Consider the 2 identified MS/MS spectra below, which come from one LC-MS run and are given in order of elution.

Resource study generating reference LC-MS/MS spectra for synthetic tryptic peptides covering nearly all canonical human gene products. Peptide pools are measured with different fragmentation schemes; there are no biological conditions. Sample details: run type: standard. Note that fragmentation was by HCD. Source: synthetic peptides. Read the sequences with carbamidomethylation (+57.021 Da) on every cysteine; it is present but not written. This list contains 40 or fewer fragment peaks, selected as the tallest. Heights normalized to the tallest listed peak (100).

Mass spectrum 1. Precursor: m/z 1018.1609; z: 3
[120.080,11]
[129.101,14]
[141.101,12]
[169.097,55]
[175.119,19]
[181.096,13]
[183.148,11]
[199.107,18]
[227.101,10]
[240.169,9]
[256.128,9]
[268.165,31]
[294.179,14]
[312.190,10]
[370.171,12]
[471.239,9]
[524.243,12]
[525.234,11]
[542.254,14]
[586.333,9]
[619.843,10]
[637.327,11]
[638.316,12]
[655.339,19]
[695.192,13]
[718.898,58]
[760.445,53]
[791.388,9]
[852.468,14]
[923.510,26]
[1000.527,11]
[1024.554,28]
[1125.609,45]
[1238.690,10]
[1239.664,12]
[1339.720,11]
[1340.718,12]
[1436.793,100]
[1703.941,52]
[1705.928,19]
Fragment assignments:
1436.793	y13
718.898	y13^2
169.097	internal PA
760.445	y7
1703.941	y16
1125.609	y10
268.165	internal PAV
1024.554	y9
923.510	y8
175.119	y1
199.107	internal PT
542.254	internal PGNTTA
294.179	internal PTI-H2O
852.468	y16^2
695.192	b6
181.096	internal PT-H2O
1340.718	y12+i
141.101	internal PA-CO
370.171	internal PGNT
1339.720	y12
120.080	imm(F)
1238.690	y11
619.843	y11^2
312.190	internal PTI
586.333	internal PVKGGF
Possible peptides:
  MADGCCPGNTTAIPAVPTITTYPVKGGFR, highly likely
Molecular formula: C132H210N36O41S3 | Precursor mass error: -0.2 ppm | Matched intensity: 79% | Precursor neutral mass: 3051.461 Da

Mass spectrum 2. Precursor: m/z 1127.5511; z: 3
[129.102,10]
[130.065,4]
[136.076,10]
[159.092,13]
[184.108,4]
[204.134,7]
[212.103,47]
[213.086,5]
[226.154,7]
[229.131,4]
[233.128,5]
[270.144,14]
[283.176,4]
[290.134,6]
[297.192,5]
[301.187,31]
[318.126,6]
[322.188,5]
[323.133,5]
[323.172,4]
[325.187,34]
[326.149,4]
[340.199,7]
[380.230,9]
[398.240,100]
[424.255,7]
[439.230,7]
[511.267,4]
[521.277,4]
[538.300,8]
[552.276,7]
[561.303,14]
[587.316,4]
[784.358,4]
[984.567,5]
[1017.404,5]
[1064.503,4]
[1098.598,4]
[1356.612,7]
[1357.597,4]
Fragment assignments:
398.240	y4
212.103	internal PN
325.187	internal PNL
301.187	y3
561.303	y5
159.092	imm(W)
136.076	imm(Y)
129.102	y1-H2O
380.230	y4-H2O
204.134	y2
424.255	internal PNIV
1356.612	b12
439.230	internal NPNI
340.199	b3
226.154	b2
552.276	b5
290.134	internal WM-CO
318.126	internal WM
322.188	b3-H2O
213.086	internal PD
587.316	internal PNIVY
184.108	internal PN-CO
283.176	y3-H2O
511.267	internal PNLW
784.358	b14^2
1098.598	y10
323.172	b3-NH3
326.149	internal NPN
1064.503	b10
Possible peptides:
  KPNPDKDGPDYEPNLWMWVNPNIVYPPGK, highly likely
Molecular formula: C157H226N38O44S | Precursor mass error: -0.6 ppm | Matched intensity: 86% | Precursor neutral mass: 3379.631 Da